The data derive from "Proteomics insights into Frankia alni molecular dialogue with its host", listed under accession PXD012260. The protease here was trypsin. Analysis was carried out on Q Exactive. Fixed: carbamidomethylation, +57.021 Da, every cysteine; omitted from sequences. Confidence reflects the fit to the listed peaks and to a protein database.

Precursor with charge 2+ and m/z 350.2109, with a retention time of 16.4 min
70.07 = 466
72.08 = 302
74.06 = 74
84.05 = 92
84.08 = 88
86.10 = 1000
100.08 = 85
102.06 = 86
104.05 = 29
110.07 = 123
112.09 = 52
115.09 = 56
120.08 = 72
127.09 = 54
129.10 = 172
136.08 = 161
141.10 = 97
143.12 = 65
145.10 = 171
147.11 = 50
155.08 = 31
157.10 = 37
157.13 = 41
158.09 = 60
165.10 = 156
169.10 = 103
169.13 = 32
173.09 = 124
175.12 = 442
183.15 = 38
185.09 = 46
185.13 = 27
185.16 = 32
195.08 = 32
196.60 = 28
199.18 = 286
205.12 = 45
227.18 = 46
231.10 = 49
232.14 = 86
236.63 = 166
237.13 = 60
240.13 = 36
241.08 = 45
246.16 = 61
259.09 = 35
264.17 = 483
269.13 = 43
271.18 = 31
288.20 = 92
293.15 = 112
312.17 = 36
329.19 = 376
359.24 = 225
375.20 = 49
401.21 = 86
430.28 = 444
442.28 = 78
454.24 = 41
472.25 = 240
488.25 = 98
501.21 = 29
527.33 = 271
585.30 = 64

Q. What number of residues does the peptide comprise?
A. 7 residues long.

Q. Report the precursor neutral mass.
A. The neutral mass is 698.407 Da, from (m/z − 1.00728) × 2.

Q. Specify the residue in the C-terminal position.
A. It is arginine (R).

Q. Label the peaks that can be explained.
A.
175.12 y1
246.16 y2
359.24 y3
430.28 y4
527.33 y5
264.17 y5^2
173.09 b2
158.09 y1-NH3
155.08 b2-H2O
145.10 a2
141.10 internal-PA-CO
157.13 internal-AL-CO
169.10 internal-PA
185.13 internal-AL
70.07 immonium P
74.06 immonium T
86.10 immonium L/I
112.09 immonium R-NH3

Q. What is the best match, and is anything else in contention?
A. ATPALAR
Probability: 95%

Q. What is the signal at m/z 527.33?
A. Identity of m/z 527.33: y5 - the last 5 residues (PALAR), charge 1+.

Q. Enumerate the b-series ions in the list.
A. b2.